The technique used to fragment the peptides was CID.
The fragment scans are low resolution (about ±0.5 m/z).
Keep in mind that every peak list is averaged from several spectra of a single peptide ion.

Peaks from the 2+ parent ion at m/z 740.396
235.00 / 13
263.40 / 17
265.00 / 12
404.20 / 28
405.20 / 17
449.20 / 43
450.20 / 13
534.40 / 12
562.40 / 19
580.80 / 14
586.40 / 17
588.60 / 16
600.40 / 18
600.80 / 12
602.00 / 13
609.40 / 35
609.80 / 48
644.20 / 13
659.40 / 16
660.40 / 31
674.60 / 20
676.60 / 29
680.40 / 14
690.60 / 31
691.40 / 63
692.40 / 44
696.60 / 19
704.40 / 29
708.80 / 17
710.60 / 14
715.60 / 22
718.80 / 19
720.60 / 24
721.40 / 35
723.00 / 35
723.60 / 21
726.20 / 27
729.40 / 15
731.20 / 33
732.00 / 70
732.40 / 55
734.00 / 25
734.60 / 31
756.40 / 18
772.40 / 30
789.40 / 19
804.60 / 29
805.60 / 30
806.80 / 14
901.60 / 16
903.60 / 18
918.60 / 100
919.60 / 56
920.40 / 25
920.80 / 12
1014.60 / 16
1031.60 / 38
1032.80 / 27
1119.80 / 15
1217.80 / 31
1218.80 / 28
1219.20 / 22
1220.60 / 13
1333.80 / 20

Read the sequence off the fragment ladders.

The neutral mass calculated from the precursor m/z 740.396 and charge 2+ is 1478.777 Da.

y series from the C-terminal end, starting value H2O + H+ (19.018):
y 691.40: +672.38 = a gap, not read here
y 804.60: +113.20 = L/I
y 918.60: +114.00 = N
y 1031.60: +113.00 = L/I
y 1217.80: +186.20 = W
Beyond the last y ion, up to the whole peptide (MH+): 261.98 = possibly D + F, or D + M(+15.99), or M + M, or V + Y

Here is the b series, read from the N-terminus and starting from a proton (1.007):
b2 263.40: +262.39 = possibly D + F, or D + M(+15.99), or M + M, or V + Y
b3 449.20: +185.80 = W
b4 562.40: +113.20 = L/I
b5 676.60: +114.20 = N
b6 789.40: +112.80 = L/I
b7 903.60: +114.20 = N
b9 1119.80: +216.20 = possibly C + L/I, or D + T, or E + S
b10 1220.60: +100.80 = T
b11 1333.80: +113.20 = L/I
Remaining mass between the last b ion and MH+ - H2O: 127.97 = K/Q

The steps fix [gap 262.39]WLNLN[gap 216.20]TL(K/Q), where a mass stands for residues that they leave open. Each L may be isoleucine.

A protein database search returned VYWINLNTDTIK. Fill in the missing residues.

Gap 262.39 -> VY (262.132)
Gap 216.20 -> TD (216.075)
Its calculated mass is 1478.777 Da, and the precursor gives 1478.777.

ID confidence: high, 99%
Peak annotations: 263.40 (b2), 449.20 (b3), 450.20 (b3 13C), 534.40 (a4), 562.40 (b4), 609.80 (y10++), 659.40 (b5-NH3), 676.60 (b5), 691.40 (y6), 731.20 (precursor-H2O++), 772.40 (b6-NH3), 789.40 (b6), 804.60 (y7), 901.60 (y8-NH3), 903.60 (b7), 918.60 (y8), 919.60 (y8 13C), 1014.60 (y9-NH3), 1031.60 (y9), 1119.80 (b9), 1217.80 (y10), 1218.80 (y10 13C), 1220.60 (b10), 1333.80 (b11)